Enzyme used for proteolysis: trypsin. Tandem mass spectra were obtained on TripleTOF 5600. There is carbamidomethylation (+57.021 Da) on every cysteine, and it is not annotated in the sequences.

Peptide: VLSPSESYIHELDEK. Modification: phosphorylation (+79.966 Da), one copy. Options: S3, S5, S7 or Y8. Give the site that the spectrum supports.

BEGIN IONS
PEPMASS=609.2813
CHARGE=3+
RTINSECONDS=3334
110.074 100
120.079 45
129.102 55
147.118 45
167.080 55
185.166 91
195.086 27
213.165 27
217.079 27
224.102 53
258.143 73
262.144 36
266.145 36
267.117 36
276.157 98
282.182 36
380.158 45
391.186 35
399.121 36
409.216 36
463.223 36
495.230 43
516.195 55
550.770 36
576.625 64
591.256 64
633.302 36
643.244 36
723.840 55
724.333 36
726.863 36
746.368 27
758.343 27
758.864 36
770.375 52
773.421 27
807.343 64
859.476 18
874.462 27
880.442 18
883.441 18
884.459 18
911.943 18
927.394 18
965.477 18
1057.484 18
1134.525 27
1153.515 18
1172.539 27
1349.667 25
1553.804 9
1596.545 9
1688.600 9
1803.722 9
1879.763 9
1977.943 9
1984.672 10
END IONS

The modification is on S3: VLS[Phospho]PSESYIHELDEK. The ions b3 at 380.158 and y12²⁺ at 723.840 fit S3 and not S5. Putting the modification on S3 matches b3 at 380.158 and y12²⁺ at 723.840; putting it on S7 does not. Evidence: b3 at 380.158 and y12²⁺ at 723.840. Fits S3. Does not fit Y8.

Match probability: 98%
Marked peaks:
110.074 Imm-H
129.102 y1-H2O
185.166 a2
258.143 y2-H2O
276.157 y2
282.182 b3-H3PO4
380.158 b3
391.186 y3
576.625 precursor-H3PO4³⁺
633.302 y5
723.840 y12²⁺
726.863 b13-H3PO4²⁺
758.343 y13-H3PO4²⁺
770.375 y6
807.343 y13²⁺
883.441 y7